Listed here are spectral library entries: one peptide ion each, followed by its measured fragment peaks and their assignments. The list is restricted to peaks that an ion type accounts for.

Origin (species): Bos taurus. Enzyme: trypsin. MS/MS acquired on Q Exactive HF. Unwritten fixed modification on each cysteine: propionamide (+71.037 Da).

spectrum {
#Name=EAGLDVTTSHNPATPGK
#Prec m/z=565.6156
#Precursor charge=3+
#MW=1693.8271
129.102 / 30.47 y1-H2O,
147.113 / 23.89 y1,
173.092 / 37.54 a2,
183.076 / 26.23 b2-H2O,
187.109 / 14.78 y2-NH3,
201.087 / 14.90 b2,
204.134 / 17.85 y2,
286.141 / 27.76 int(GLD),
301.187 / 100.00 y3,
353.182 / 16.34 b4-H2O,
402.232 / 14.14 y4,
468.209 / 27.71 b5-H2O,
555.782 / 37.87 y11++,
570.323 / 21.93 y6,
605.314 / 17.54 y12++,
662.826 / 37.87 y13++,
684.366 / 14.56 y7
}
Reliability: very strong

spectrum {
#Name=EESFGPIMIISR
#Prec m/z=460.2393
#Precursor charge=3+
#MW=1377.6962
102.055 / 6.27 a1,
104.053 / 48.00 imm. M,
120.081 / 43.33 imm. F,
155.081 / 9.42 int(GP),
175.119 / 30.30 y1,
183.149 / 21.69 int(PI-CO),
211.143 / 5.48 int(PI),
241.080 / 7.09 b2-H2O,
245.127 / 18.02 y2-NH3,
262.152 / 26.56 y2,
268.165 / 6.65 int(GPI),
328.116 / 11.63 b3-H2O,
375.235 / 80.86 y3,
488.319 / 100.00 y4,
532.201 / 20.36 b5-H2O,
550.213 / 19.31 b5,
619.360 / 90.72 y5,
732.444 / 11.99 y6,
760.344 / 6.32 b7
}
Reliability: very strong